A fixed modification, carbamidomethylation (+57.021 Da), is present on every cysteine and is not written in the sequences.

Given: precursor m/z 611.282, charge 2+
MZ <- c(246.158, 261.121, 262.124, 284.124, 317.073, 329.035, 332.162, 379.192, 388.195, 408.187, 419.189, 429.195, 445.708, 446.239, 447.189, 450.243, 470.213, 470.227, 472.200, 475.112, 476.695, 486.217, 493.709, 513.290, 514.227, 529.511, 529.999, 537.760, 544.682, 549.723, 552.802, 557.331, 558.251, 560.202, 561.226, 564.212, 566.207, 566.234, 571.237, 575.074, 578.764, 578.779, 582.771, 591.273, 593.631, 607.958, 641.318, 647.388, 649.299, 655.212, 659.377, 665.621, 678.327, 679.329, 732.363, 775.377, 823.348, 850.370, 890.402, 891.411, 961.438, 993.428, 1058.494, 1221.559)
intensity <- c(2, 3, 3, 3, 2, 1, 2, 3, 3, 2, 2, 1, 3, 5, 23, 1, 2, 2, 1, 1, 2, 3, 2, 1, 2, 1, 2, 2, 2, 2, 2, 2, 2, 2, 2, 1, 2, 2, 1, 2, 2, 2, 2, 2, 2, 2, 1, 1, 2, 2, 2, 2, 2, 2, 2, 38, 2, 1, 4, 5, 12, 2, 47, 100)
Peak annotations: 246.158 is y2 | 446.239 is y4 | 678.327 is y6 | 775.377 is y7 | 388.195 is y7(2+) | 890.402 is y8 | 445.708 is y8(2+) | 961.438 is y9 | 1058.494 is y10 | 261.121 is b2 | 332.162 is b3 | 447.189 is b4 | 379.192 is y7-H2O(2+) | 1221.559 is prec | 284.124 is int PAD
Candidates:
* YPADPMTAEAR (confidence 99%)
PTMs: none
Explained intensity: 74%
Bonds covered: 7 of 10
Species: Brucella abortus
Stretches of unproven order: M6-T7, A8-E9, A10-R11

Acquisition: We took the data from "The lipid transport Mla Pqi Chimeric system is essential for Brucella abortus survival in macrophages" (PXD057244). This sample is of Brucella abortus origin. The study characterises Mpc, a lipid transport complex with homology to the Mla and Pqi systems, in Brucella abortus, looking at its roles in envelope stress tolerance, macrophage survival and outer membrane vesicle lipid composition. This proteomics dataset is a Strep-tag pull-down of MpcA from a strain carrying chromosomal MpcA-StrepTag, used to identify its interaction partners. Experimental condition: material: cell lysate; extract: Strep-tag affinity pull-down of MpcA (MagStrep XT beads). Digestion enzyme: trypsin. Instrument for these spectra: timsTOF Pro.